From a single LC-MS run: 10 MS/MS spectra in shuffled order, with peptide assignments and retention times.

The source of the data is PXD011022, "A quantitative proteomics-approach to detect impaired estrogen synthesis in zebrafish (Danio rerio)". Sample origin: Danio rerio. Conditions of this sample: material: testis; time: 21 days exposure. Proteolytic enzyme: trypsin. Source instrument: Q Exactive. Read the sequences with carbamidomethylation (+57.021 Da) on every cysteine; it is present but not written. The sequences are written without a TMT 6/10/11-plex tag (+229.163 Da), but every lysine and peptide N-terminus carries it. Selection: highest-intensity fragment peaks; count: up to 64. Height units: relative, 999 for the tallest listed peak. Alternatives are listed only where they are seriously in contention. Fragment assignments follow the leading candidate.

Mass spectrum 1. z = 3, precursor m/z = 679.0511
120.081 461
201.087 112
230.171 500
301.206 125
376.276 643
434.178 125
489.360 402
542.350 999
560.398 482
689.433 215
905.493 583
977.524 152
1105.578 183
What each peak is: imm. F 120.081; internal-AE 201.087; cleaved tag 230.171; b1 301.206; y1 376.276; y2 489.360; b3 542.350; y3 560.398; y4 689.433; b6 905.493; b8 1105.578
Proposed peptide: ALQFTDAEQLEALK, 0.99
Elution time: 77.5 minutes

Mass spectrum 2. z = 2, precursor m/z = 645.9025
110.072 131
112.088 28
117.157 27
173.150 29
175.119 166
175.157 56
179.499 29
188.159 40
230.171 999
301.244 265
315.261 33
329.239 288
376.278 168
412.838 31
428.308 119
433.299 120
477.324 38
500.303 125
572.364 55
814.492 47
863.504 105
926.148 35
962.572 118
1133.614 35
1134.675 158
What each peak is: cleaved tag 230.171; a1 301.244; b1 329.239; y1 376.278; b2 428.308; y2 477.324; b4 572.364; b6 814.492; y6 863.504; y7 962.572
Proposed peptide: VVGSLETK, 0.99
Elution time: 24.3 minutes

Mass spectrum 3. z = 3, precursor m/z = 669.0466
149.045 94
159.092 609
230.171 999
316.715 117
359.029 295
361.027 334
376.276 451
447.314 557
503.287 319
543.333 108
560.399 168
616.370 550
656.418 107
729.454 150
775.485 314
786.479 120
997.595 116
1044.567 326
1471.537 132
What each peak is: imm. W 159.092; cleaved tag 230.171; y1 376.276; y2 447.314; b2 503.287; y3 560.399; b3 616.370; b4 729.454; y6 775.485; b5 786.479; b8 1044.567
Proposed peptide: ICIIGSGNWGSAIAK, 0.99
Elution time: 78.0 minutes

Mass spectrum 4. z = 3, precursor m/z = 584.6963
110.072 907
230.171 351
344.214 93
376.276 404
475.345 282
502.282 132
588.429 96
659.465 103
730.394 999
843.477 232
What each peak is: imm. H 110.072; cleaved tag 230.171; b1 344.214; y1 376.276; y2 475.345; b3 502.282; y3 588.429; y4 659.465; b5 730.394; b6 843.477
Proposed peptide: NASIDILHAIVK, 0.99
Elution time: 73.4 minutes

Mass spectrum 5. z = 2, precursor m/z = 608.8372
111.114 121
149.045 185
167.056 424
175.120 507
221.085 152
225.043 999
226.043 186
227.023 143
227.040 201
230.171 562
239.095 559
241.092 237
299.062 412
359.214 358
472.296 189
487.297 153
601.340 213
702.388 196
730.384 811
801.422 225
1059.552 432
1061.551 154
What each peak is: y1 175.120; cleaved tag 230.171; b1 359.214; b2 472.296; y4 487.297; b3 601.340; a4 702.388; b4 730.384; b5 801.422
Proposed peptide: ELEEALQR, 0.99
Elution time: 25.9 minutes

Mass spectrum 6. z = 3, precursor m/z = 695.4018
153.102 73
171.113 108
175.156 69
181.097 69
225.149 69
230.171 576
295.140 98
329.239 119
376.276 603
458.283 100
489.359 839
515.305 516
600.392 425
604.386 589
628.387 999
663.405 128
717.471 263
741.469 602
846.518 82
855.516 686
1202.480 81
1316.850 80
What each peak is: internal-GI 171.113; cleaved tag 230.171; b1 329.239; y1 376.276; b2 458.283; y2 489.359; b3 515.305; a4 600.392; y3 604.386; b4 628.387; y4 717.471; b5 741.469; y5 846.518; b6 855.516
Proposed peptide: VEGIINPTNAEIDLK, 0.99
Elution time: 70.8 minutes

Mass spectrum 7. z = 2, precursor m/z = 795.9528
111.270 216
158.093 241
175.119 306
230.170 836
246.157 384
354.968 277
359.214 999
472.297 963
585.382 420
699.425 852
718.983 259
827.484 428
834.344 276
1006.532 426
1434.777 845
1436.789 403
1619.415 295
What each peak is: y1-NH3 158.093; y1 175.119; cleaved tag 230.170; y2 246.157; b1 359.214; b2 472.297; b3 585.382; b4 699.425; b5 827.484; y8 1006.532
Proposed peptide: ELINQIYLEAR, 0.99
Elution time: 69.5 minutes

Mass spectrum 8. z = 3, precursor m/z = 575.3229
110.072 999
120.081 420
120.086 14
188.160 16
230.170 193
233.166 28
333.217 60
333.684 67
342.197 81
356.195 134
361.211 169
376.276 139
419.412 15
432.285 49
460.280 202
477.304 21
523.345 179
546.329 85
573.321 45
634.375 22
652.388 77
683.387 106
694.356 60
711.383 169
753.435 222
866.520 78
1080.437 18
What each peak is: imm. H 110.072; imm. F 120.081; cleaved tag 230.170; a1 333.217; b4(2+) 356.195; b1 361.211; y1 376.276; a2 432.285; b2 460.280; y2 523.345; a3 546.329; y3-H2O 634.375; y3 652.388; a4 683.387; b4-NH3 694.356; b4 711.383; y4 753.435; y5 866.520
Proposed peptide: MVNHFITEFK, 0.99
Elution time: 64.2 minutes

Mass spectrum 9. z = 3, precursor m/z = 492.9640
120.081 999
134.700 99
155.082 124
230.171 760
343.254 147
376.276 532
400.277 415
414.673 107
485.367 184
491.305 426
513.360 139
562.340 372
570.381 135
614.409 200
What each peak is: imm. F 120.081; internal-PG 155.082; cleaved tag 230.171; b1 343.254; y1 376.276; b2 400.277; a3 485.367; y2 491.305; b3 513.360; y3 562.340; b4 614.409
Proposed peptide: LGLTPGFADK, 0.99
Elution time: 49.6 minutes

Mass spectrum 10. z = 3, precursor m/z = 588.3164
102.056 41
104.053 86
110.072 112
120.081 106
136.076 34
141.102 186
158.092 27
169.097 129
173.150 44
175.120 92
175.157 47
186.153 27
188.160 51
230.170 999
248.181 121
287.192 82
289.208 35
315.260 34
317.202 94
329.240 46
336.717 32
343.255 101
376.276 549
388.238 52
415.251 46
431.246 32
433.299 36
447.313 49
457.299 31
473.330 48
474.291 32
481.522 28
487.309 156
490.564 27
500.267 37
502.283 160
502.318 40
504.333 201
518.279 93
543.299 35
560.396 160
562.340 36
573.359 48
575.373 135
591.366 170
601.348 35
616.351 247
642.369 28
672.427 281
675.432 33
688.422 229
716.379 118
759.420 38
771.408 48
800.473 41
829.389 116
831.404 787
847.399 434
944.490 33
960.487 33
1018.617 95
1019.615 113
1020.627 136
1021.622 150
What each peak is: imm. M 104.053; cleaved tag 230.170; b1 287.192; y4(2+) 336.717; y1 376.276; b2 415.251; a3 474.291; y2-NH3 487.309; b3 502.283; y2 504.333; a4 573.359; y3 575.373; b4 601.348; y4 672.427; b5 716.379; b6 831.404; b7 944.490
Proposed peptide: GQSVDDLM(+15.99)PAQK, 0.99
Elution time: 26.8 minutes